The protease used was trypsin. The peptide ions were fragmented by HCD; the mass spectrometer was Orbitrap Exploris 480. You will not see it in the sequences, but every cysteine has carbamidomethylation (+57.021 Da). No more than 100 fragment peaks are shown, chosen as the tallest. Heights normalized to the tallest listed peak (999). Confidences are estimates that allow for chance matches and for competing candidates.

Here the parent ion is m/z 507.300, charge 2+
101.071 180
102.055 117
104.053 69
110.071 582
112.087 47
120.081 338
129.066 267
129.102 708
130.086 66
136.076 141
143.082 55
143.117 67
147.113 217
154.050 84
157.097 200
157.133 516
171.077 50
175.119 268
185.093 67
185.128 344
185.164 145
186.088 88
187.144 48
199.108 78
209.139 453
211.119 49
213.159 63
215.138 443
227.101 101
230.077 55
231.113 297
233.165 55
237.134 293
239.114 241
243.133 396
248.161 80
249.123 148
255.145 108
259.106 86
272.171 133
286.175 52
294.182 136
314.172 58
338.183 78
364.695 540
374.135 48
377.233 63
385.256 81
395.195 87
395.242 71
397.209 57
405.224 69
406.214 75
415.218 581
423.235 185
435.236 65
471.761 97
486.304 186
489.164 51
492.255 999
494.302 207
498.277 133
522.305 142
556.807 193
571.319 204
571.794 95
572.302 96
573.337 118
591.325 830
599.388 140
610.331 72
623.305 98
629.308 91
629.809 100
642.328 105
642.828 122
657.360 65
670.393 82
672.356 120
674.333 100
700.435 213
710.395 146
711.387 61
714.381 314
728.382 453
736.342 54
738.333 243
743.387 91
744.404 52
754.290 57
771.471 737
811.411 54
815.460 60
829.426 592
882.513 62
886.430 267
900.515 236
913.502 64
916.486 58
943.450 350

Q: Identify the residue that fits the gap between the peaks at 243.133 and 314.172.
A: Measured gap 71.039 versus residue mass 71.037: a match to alanine (A).

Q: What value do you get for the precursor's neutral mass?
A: (m/z − 1.00728) × 2 = 1012.585 Da.

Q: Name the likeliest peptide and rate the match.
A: IEATITPIR
Certainty: 85%
Also possible: something unlisted (confidence 15%)

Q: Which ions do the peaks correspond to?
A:
771.47 → y(7)
415.22 → b(4)
215.14 → a(2)
243.13 → b(2)
175.12 → y(1)
900.52 → y(8)
700.44 → y(6)
486.30 → y(4)
599.39 → y(5)
102.06 → imm(E)
385.26 → y(3)
377.23 → y(7)-H2O^2
314.17 → b(3)
397.21 → b(4)-H2O
286.18 → a(3)
112.09 → imm(R-NH3)
Probably mixed in: AGGDGYSIFK (2+, m/z 507.75): b(2) 129.07, y(1) 147.11, b(3) 186.09, y(2) 294.18, y(5) 657.36, y(6) 714.38, y(8) 886.43, y(9) 943.45